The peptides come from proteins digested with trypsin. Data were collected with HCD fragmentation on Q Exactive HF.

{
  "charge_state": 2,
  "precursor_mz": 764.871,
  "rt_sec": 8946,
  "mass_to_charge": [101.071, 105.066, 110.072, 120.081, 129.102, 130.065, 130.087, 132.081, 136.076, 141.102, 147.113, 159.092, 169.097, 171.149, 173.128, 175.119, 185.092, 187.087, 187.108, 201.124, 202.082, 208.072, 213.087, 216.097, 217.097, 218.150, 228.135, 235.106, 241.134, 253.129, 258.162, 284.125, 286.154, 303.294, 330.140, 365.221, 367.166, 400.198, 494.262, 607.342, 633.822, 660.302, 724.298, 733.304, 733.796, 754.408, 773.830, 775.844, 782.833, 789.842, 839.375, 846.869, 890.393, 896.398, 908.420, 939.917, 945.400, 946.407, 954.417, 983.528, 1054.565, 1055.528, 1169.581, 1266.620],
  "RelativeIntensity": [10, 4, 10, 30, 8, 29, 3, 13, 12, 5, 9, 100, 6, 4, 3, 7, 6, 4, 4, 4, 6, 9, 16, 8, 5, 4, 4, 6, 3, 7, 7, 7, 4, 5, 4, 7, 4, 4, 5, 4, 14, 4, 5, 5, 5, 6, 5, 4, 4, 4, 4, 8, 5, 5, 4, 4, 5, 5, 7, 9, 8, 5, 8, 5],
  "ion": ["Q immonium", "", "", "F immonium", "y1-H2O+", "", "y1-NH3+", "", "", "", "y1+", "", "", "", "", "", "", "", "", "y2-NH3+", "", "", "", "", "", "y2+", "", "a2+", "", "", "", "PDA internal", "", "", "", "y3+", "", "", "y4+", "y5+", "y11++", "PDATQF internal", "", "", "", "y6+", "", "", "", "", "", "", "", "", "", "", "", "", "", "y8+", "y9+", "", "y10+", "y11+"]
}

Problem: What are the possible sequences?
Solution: FDPDATQFIEFAK
Posterior probability: 0.99
Not ruled out: none

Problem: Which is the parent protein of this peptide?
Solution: Sodium channel protein type 2 subunit alpha (SCN2A, Q99250), residues 1805 to 1817.

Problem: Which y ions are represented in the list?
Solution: y1, y2, y3, y4, y5, y6, y8, y9, y10 and y11.

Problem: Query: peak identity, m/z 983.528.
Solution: The peak at m/z 983.528 comes from y8+, that is, the last 8 residues (TQFIEFAK), charge 1+.